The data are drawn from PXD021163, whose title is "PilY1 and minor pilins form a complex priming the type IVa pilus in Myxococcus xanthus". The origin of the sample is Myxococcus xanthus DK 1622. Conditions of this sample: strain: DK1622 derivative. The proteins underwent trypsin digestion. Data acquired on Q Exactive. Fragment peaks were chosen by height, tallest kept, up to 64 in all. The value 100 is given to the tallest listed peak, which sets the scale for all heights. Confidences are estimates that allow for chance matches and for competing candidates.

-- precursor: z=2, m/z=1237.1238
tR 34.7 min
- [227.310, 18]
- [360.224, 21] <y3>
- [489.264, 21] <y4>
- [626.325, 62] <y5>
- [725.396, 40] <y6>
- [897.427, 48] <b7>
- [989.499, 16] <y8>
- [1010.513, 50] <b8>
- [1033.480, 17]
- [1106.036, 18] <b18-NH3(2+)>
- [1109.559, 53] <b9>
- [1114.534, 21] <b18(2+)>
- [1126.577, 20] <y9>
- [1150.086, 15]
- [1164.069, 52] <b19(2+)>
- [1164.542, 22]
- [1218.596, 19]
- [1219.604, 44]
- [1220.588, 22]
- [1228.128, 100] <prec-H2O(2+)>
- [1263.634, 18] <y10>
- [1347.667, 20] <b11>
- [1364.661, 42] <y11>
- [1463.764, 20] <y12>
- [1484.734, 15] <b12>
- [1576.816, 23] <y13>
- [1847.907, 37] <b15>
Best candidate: ELQQFNHLVTHHTYVHENVK (confidence 99%)
PTMs: none
Molecular formula: C111H165N33O32
Mass error: +1.3 ppm
Matched intensity: 82%
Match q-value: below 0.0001
Residues the ladder does not order: E1-H7, T13-Y14